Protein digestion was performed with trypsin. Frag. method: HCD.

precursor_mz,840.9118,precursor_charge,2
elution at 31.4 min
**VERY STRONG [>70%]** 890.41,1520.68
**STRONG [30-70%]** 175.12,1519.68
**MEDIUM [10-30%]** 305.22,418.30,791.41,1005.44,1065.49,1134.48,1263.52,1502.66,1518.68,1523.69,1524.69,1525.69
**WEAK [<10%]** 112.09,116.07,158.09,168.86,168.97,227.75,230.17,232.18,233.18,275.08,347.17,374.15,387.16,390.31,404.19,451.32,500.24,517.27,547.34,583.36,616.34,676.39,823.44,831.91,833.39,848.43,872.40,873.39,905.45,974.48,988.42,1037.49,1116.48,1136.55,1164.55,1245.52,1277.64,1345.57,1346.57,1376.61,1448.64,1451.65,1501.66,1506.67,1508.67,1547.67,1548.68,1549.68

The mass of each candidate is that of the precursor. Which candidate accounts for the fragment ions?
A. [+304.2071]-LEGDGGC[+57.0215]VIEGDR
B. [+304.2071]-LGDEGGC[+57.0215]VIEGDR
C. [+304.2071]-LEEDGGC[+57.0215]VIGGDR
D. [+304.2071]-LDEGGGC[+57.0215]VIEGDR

[+304.2071]-LEEDGGC[+57.0215]VIGGDR, labeled C.

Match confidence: 0.99
Interpreted peaks: 112.09 [Imm-R-NH3] | 158.09 [y1-NH3] | 175.12 [y1] | 275.08 [internal GGC[+57.0215]] | 305.22 [cleaved tag] | 347.17 [y3] | 374.15 [internal GGC[+57.0215]V] | 387.16 [y4-NH3] | 390.31 [a1] | 404.19 [y4] | 418.30 [b1] | 500.24 [y5-NH3] | 517.27 [y5] | 547.34 [b2] | 616.34 [y6] | 676.39 [b3] | 791.41 [b4] | 831.91 [precursor-H2O²⁺] | 833.39 [y8] | 848.43 [b5] | 872.40 [y9-H2O] | 873.39 [y9-NH3] | 890.41 [y9] | 905.45 [b6] | 988.42 [y10-NH3] | 1005.44 [y10] | 1037.49 [a7] | 1065.49 [b7] | 1116.48 [y11-H2O] | 1134.48 [y11] | 1136.55 [a8] | 1164.55 [b8] | 1245.52 [y12-H2O] | 1263.52 [y12] | 1277.64 [b9]